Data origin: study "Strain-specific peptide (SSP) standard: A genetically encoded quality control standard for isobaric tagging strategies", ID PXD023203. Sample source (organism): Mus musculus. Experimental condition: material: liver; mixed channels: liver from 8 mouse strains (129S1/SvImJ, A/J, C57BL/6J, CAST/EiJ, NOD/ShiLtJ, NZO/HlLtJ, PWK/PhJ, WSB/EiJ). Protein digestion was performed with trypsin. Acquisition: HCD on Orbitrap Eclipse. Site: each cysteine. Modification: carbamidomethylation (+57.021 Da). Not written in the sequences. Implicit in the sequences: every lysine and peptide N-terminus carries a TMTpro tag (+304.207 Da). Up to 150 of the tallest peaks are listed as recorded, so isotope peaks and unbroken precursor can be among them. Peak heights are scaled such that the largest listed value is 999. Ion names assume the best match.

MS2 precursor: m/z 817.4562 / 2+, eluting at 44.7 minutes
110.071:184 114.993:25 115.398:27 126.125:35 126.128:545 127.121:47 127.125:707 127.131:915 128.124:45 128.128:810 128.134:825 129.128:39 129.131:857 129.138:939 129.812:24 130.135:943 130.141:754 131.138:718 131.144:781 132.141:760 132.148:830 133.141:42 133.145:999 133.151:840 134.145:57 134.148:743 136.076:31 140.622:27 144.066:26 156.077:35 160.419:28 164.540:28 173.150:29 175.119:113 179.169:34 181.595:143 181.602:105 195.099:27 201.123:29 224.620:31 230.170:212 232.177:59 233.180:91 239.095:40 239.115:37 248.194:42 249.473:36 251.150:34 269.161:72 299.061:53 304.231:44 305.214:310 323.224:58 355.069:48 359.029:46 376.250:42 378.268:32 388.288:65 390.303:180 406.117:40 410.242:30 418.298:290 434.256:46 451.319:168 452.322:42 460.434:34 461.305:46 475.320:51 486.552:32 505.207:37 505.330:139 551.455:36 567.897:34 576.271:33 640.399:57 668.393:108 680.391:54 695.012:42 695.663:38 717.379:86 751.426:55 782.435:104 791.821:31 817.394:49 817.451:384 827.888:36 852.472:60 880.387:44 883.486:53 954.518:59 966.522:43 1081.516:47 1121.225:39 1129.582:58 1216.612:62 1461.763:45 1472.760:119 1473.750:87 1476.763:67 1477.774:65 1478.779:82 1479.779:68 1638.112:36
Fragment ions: 126.125 reporter ion, 126.128 reporter ion, 127.121 reporter ion, 127.125 reporter ion, 127.131 reporter ion, 128.124 reporter ion, 128.128 reporter ion, 128.134 reporter ion, 129.128 reporter ion, 129.131 reporter ion, 129.138 reporter ion, 130.135 reporter ion, 130.141 reporter ion, 131.138 reporter ion, 131.144 reporter ion, 132.141 reporter ion, 132.148 reporter ion, 133.141 reporter ion, 133.145 reporter ion, 133.151 reporter ion, 134.145 reporter ion, 134.148 reporter ion, 136.076 immonium Y, 305.214 intact tag, 390.303 a1, 418.298 b1, 451.319 y1, 452.322 y1 isotope, 505.330 b2, 640.399 a3, 668.393 b3, 680.391 y3, 751.426 y4, 782.435 b4, 817.451 prec++, 852.472 y5, 883.486 b5, 954.518 b6, 966.522 y6, 1129.582 y7, 1216.612 y8
Peptide matches:
  LSYNTAS[+27.9949]NK (good)
Modifications: formylation on S7
Calculated monoisotopic mass: 1632.8968 Da
Precursor mass error: +0.6 ppm
Matched intensity: 82%
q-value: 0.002
Observed mass: 1632.898 Da
Order not fixed by the main ion series: S7-N8